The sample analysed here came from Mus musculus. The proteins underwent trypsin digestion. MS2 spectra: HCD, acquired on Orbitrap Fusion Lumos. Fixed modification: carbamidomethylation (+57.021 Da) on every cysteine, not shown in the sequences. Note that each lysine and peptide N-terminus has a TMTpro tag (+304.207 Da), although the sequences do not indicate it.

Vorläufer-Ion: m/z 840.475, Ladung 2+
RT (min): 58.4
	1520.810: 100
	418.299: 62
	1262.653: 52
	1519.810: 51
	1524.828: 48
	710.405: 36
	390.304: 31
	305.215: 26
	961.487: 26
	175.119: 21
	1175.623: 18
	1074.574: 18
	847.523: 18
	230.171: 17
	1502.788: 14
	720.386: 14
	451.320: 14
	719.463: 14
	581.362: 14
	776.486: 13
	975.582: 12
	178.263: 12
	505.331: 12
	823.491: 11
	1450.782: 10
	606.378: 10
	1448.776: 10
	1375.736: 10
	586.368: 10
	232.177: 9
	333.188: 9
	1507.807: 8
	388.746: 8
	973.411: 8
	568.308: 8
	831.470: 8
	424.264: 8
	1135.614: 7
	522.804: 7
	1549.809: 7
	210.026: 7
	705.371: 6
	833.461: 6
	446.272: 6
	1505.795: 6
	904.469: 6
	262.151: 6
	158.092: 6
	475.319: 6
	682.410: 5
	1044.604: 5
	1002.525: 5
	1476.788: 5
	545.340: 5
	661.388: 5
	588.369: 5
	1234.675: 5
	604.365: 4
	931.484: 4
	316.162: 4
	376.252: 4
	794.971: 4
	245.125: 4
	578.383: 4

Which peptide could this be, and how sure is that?
LSTLGAQCVIASR
Confidence in the match: 0.99
Lower-ranked matches: none

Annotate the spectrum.
y1 = 175.12; y2 = 262.15; y3 = 333.19; y4 = 446.27; y5 = 545.34; y6 = 705.37; y8 = 904.47; y9 = 961.49; y10 = 1074.57; y11 = 1175.62; y12 = 1262.65; b1 = 418.30; b2 = 505.33; b3 = 606.38; b4 = 719.46; b5 = 776.49; b6 = 847.52; b7 = 975.58; b8 = 1135.61; b9 = 1234.68; y1-17 = 158.09; y2-17 = 245.13; y3-17 = 316.16; b3-18 = 588.37; a1 = 390.30; a3 = 578.38; precursor-18^2+ = 831.47; intact tag = 305.22

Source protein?
2,4-dienoyl-CoA reductase [(3E)-enoyl-CoA-producing], mitochondrial (Decr1, Q9CQ62), residues 79 to 91.